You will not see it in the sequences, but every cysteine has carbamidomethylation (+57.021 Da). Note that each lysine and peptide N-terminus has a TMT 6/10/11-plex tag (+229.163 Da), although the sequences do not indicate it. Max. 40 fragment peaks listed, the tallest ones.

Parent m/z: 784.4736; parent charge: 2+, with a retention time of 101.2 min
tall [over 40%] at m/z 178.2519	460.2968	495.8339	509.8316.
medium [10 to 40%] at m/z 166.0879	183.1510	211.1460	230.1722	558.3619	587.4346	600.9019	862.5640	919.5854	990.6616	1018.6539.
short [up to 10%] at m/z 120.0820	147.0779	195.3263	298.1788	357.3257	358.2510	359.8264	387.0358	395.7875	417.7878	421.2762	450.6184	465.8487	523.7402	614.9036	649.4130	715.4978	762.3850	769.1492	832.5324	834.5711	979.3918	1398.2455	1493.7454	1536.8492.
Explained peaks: 166.09 (y1), 587.43 (b1), 715.50 (b2), 862.56 (b3), 919.59 (b4), 1018.65 (b5), 509.83 (b5²⁺), 558.36 (b6²⁺), 614.90 (b7²⁺), 649.41 (b8-H2O²⁺), 834.57 (a3), 990.66 (a5), 298.18 (internal PLS), 120.08 (imm. F), 230.17 (intact tag)
Plausible peptides: {"KQFGVPLSSF": "99%"}
Elemental formula: C69[13C]8H120N14[15N]2O18 | Bonds covered: 8 of 9 | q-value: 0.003 | Source protein: Acyl-CoA dehydrogenase domain protein (Dhaf_4530, B8FWN3) | Location: 289-298 | Neutral mass: 1566.933 Da | Peptide ends: one end was not made by the enzyme | Order not fixed by the main ion series: none

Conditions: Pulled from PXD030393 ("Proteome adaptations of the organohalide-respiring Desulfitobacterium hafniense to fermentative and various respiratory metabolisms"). Derived from Desulfitobacterium hafniense DCB-2. The digest was prepared with trypsin. Instrument: Orbitrap Fusion Lumos; fragmentation: HCD.